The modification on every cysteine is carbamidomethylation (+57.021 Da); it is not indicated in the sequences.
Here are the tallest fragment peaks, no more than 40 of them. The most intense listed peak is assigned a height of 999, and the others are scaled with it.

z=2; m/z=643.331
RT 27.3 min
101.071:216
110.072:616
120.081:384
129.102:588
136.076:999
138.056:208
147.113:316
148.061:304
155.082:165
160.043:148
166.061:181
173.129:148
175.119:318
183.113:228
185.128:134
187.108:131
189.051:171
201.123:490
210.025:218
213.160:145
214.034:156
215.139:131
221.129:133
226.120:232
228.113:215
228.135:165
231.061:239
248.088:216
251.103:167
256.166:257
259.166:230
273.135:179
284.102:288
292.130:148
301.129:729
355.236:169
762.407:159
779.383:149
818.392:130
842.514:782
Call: none found
Observed mass: 1284.647 Da

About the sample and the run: The sample analysed here came from Mus musculus. The study asks whether obesity and type 2 diabetes-like metabolic conditions increase glycation, glycoxidation and carbonylation of proteins in antigen presenting cells. Dendritic cells were isolated from leptin-deficient Ob/Ob mice and age-matched C57BL/6 controls in biological triplicates, and label-free bottom-up proteomics mapped redox-mediated post-translational modifications. Cleavage enzyme: trypsin. For these measurements the instrument was Q Exactive HF.